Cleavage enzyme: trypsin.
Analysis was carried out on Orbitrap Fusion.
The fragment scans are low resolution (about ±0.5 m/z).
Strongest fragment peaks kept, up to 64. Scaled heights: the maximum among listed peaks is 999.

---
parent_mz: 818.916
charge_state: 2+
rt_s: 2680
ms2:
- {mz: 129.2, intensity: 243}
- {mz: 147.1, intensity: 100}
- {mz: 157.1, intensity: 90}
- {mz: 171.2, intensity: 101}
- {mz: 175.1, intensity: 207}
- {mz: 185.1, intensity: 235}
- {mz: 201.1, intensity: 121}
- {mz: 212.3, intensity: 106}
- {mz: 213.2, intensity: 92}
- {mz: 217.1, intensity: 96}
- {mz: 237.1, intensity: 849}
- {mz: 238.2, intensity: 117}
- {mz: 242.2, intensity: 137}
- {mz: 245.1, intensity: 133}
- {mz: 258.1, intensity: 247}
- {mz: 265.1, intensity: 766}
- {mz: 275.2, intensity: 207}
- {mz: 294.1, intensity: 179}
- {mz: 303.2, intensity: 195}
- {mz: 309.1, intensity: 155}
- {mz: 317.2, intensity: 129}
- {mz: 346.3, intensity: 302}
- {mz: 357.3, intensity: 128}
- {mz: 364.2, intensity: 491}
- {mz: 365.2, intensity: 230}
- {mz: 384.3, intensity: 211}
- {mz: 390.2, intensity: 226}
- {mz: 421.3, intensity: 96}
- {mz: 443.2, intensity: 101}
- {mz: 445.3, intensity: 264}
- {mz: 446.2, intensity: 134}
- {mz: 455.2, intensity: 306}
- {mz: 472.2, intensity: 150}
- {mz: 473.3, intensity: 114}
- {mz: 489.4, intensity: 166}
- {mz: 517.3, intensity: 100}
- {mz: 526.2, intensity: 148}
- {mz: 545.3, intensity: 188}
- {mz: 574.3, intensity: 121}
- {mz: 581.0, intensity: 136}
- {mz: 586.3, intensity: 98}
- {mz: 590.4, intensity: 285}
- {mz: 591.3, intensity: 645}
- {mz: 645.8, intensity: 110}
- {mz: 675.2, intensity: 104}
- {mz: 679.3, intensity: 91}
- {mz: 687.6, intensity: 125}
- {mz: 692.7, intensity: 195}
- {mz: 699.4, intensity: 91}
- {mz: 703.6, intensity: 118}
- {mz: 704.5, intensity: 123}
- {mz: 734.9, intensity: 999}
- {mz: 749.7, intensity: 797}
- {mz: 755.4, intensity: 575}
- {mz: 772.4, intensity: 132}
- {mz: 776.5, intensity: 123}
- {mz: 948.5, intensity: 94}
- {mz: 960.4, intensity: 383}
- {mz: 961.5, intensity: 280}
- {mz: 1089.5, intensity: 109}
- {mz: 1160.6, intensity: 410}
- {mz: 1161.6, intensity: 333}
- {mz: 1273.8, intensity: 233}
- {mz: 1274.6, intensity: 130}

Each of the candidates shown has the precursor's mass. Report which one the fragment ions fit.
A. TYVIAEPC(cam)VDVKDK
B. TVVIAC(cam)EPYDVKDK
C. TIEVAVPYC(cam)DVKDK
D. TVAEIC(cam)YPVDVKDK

A
Matched ions (b and y): 12 for A, 4 for B, 4 for C and 5 for D.

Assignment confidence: firm
What each peak is:
237.1 → a2
265.1 → b2
364.2 → b3
1160.6 → y10
960.4 → y8
1161.6 → y10 13C
346.3 → b3-H2O
961.5 → y8 13C
129.2 → y1-H2O
1273.8 → y11
390.2 → y3
545.3 → y9++
489.4 → y4
581.0 → y10++
245.1 → y2-NH3
1274.6 → y11 13C
1089.5 → y9
147.1 → y1